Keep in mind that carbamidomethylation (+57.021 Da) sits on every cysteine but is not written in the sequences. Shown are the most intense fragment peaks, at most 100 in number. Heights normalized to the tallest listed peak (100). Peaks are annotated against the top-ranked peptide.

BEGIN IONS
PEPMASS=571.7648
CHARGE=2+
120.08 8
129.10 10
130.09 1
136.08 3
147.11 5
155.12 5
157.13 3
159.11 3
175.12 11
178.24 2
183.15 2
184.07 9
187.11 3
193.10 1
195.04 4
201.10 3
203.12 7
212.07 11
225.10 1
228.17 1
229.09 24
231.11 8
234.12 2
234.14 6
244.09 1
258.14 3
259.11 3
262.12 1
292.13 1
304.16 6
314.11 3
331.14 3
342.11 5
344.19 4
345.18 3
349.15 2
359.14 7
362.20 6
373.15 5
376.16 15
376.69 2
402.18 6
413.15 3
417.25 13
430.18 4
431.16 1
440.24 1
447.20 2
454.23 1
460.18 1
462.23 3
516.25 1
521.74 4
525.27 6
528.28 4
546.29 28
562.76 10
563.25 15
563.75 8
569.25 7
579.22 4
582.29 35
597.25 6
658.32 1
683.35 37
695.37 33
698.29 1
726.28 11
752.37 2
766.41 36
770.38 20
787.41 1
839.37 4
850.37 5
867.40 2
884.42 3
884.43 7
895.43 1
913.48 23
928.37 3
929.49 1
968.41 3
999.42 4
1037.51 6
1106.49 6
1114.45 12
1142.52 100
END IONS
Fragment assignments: 1142.52 = parent, 683.35 = y5, 546.29 = y4, 770.38 = y6, 563.25 = parent-NH3^2+, 417.25 = y3, 175.12 = y1, 726.28 = b6, 562.76 = parent-H2O^2+, 231.11 = a2, 120.08 = immonium F, 884.43 = y7, 569.25 = a5, 304.16 = y2, 597.25 = b5, 373.15 = b3, 579.22 = b5-H2O, 528.28 = y4-H2O, 839.37 = b7, 968.41 = b8, 331.14 = internal-FNS-H2O, 259.11 = b2, 376.69 = y6-H2O^2+, 867.40 = y7-NH3, 349.15 = internal-FNS, 752.37 = y6-H2O, 516.25 = y8^2+, 698.29 = a6, 460.18 = b4
Top candidate: [-17.0265]-QFNSHELER
Chance of being right: 99%
Alternatives: none in contention
Chemical formula: C49H71N15O17 | Protein match: DNA polymerase delta subunit 2 (LOC113496567, A0A7E5VU09) | Species: Trichoplusia ni | Precursor neutral mass: 1141.515 Da

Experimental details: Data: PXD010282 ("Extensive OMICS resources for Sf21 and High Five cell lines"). Species listed for the study: Spodoptera frugiperda and Trichoplusia ni. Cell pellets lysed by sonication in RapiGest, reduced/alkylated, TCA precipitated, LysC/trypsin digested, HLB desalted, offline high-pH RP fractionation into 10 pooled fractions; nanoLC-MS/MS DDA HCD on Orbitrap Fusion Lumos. Experimental condition: strain: High Five; material: cells; extract: tryptic peptides, high pH reversed-phase prefractionated; method: MaxQuant Andromeda peak list, HCD FTMS. Digestion was done with trypsin. Fragment m/z values are singly charged equivalents where a charge could be assigned, and as recorded otherwise.